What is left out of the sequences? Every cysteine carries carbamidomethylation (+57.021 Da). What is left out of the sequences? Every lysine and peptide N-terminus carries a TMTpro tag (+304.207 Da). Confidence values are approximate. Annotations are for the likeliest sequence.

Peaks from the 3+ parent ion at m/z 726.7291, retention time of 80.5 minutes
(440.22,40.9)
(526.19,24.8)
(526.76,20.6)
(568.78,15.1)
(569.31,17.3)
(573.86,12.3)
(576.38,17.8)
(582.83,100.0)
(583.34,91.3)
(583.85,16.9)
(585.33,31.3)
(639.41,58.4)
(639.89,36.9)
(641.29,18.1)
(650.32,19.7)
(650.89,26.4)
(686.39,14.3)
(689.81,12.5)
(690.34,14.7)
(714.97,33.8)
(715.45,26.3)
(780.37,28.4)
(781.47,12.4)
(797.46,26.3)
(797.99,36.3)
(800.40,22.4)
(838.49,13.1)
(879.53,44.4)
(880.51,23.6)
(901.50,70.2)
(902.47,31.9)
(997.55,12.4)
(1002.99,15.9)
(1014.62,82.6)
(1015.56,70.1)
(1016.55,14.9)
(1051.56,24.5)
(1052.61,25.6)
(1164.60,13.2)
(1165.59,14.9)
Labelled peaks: {"585.33": "y5", "686.39": "y6", "800.40": "y7", "901.50": "y8", "1014.62": "y9", "650.32": "y12^2", "576.38": "b3", "780.37": "b5", "879.53": "b6", "1051.56": "b8", "1164.60": "b9", "582.83": "b9^2", "639.41": "b10^2", "689.81": "b11^2", "797.46": "b13^2", "1002.99": "b17^2", "997.55": "y9-NH3", "573.86": "b9-H2O^2", "781.47": "b5+i", "880.51": "b6+i", "902.47": "y8+i"}
Peptide: AAEFGVN(deam)GIITNTPDVVR
Est. probability: 0.95
Competing matches: none
Mods: deamidation on N7; Elemental formula: C90[13C]7H157N23[15N]2O31; Monoisotopic mass: 2177.1653 Da; Error: +0.1 ppm; Share of listed intensity explained: 55%; Backbone bonds with an ion: 10 of 17; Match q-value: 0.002; Taxon: Streptomyces formicae; Neutral mass: 2177.165 Da; Residues the ladder does not order: A1-E3, F4-G5, N7-G8, P14-V17

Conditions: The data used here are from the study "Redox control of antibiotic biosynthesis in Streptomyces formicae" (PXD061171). The sample originates from Streptomyces formicae. Proteolysis: trypsin. Fragmentation was carried out by CID, with Orbitrap Eclipse as the instrument. Expect fragment mass errors of up to 0.5 m/z.